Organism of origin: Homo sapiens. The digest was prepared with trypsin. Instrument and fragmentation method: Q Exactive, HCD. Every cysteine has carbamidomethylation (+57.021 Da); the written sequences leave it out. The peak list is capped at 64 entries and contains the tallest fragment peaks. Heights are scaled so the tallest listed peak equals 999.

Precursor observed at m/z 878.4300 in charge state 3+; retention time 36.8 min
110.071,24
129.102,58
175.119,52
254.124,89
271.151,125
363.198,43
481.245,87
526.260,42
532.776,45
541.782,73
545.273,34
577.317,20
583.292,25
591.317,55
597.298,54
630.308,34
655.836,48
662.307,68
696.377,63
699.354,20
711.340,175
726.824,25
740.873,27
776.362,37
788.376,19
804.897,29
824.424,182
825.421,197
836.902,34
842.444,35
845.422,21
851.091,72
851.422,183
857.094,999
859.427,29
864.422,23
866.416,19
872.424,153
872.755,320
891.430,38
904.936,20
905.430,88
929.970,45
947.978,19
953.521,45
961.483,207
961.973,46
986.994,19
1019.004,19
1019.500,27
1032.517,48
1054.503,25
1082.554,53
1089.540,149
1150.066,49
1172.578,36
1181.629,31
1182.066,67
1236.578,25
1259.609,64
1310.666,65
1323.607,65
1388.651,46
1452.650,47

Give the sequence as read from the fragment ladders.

Converting the precursor at m/z 878.4300 (3+) to neutral mass gives 2632.268 Da.

We read the y series from the C-terminus, starting from water plus a proton (19.018):
y1 175.119: +156.101 = R
y3 363.198: +188.079 = maybe G + M, or S + T; order not shown
y4 526.260: +163.062 = Y
y5 597.298: +71.038 = A
y6 711.340: +114.042 = N
y7 824.424: +113.084 = L/I
y8 961.483: +137.059 = H
y9 1032.517: +71.034 = A
y10 1089.540: +57.023 = G
y11 1236.578: +147.038 = M(+15.99)
y12 1323.607: +87.029 = S
y13 1452.650: +129.043 = E
What is left from the last y ion to MH+: 1180.63 = an unread stretch

With a proton (1.007) as the starting point, the b ladder from the N-terminus reads:
b2 271.151: +270.144 = maybe N + R; order not shown
b? 583.292: +312.141 = an unread stretch
b? 696.377: +113.085 = L/I
b? 825.421: +129.044 = E
b? 953.521: +128.100 = K
b? 1082.554: +129.033 = E
b? 1181.629: +99.075 = V
b? 1310.666: +129.037 = E

Reading, N- to C-terminus: [270.144 Da][312.141 Da]LEKEVESM[+15.9949]GAHLNAY[188.079 Da]R (unresolved stretches are given as masses). Any L could be I.

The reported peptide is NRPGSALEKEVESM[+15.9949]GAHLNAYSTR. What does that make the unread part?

270.144: NR, 270.144 by calculation
312.141: PGSA, 312.143 by calculation
188.079: ST, 188.080 by calculation
Its calculated mass is 2632.266 Da, and the precursor gives 2632.268.

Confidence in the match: secure, 99%
Matched peaks: [(175.12, "y1"), (363.20, "y3"), (526.26, "y4"), (597.30, "y5"), (711.34, "y6"), (824.42, "y7"), (961.48, "y8"), (481.25, "y8(2+)"), (1032.52, "y9"), (1089.54, "y10"), (545.27, "y10(2+)"), (1236.58, "y11"), (1323.61, "y12"), (662.31, "y12(2+)"), (1452.65, "y13"), (726.82, "y13(2+)"), (776.36, "y14(2+)"), (904.94, "y16(2+)"), (1182.07, "y22(2+)"), (788.38, "y22(3+)"), (271.15, "b2"), (583.29, "b6"), (696.38, "b7"), (825.42, "b8"), (953.52, "b9"), (1082.55, "b10"), (541.78, "b10(2+)"), (1181.63, "b11"), (591.32, "b11(2+)"), (1310.67, "b12"), (655.84, "b12(2+)"), (699.35, "b13(2+)"), (836.90, "b16(2+)"), (905.43, "b17(2+)"), (961.97, "b18(2+)"), (1054.50, "b20(2+)"), (1172.58, "y11-CH4SO"), (1259.61, "y12-CH4SO"), (630.31, "y12-CH4SO(2+)"), (1388.65, "y13-CH4SO"), (1150.07, "y22-CH4SO(2+)"), (254.12, "b2-NH3"), (532.78, "b10-H2O(2+)"), (857.09, "p-CH4SO(3+)"), (872.42, "p-H2O(3+)"), (872.76, "p-NH3(3+)"), (110.07, "imm H")]